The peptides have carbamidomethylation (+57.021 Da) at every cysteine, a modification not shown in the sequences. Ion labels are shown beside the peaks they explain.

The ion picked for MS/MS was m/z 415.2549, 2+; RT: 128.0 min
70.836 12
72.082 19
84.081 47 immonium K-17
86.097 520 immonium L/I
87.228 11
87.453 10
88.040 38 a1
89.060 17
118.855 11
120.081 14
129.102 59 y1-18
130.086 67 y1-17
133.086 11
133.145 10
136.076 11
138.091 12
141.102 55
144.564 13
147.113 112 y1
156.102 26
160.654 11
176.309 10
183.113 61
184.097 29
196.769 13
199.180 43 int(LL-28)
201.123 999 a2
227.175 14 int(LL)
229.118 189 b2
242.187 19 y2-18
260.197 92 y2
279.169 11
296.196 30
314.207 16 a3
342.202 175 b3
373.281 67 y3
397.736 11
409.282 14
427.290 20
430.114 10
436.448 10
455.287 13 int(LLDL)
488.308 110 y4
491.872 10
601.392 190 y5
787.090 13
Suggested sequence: DLLDLIK, probable, 95%
Matched intensity: 85%
Backbone bonds with an ion: 5 of 6
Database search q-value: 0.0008
Precursor neutral mass: 828.495 Da
Residues whose order the peaks leave open: D1-L2

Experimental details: The specimen is from Dicentrarchus labrax. The sample: material: liver; time: 85 days of feeding. Digestion of the proteins employed trypsin. Spectrometer: Q Exactive.